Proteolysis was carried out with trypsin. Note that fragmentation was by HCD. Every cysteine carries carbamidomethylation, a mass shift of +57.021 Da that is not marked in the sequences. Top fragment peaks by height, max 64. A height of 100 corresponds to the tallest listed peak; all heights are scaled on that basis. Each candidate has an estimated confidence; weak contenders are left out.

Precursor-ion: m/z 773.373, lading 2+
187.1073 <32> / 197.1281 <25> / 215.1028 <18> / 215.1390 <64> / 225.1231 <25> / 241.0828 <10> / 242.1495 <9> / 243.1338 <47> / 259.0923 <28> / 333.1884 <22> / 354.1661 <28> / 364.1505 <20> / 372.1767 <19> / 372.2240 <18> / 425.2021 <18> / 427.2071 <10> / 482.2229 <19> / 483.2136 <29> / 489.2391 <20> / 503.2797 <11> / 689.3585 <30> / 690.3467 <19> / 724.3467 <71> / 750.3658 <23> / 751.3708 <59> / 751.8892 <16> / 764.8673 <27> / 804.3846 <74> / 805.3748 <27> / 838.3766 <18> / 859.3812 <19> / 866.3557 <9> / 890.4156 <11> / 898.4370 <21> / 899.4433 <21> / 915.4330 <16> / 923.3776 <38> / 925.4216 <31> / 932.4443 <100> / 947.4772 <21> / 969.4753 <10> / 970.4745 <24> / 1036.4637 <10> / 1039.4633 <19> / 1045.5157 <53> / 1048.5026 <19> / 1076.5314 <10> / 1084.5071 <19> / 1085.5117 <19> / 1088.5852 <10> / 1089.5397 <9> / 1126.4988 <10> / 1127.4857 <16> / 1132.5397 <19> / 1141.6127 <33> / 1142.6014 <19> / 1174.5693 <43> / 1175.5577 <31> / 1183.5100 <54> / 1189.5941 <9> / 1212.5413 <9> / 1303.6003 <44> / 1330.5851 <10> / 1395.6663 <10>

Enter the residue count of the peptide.
Number of residues: 13.

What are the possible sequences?
ELQ(deam)ELQDSLNAER, high, 99%

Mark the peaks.
932.4443 y8, 804.3846 y7, 724.3467 b6-18, 215.1390 a2, 1045.5157 y9, 243.1338 b2, 1303.6003 y11, 1174.5693 y10, 689.3585 y6, 483.2136 b4-18, 259.0923 Q(deam)E internal, 354.1661 b3-18, 764.8673 p-17(2+), 225.1231 b2-18, 489.2391 y4, 372.1767 b3, 241.0828 Q(deam)E-18 internal, 242.1495 LQ internal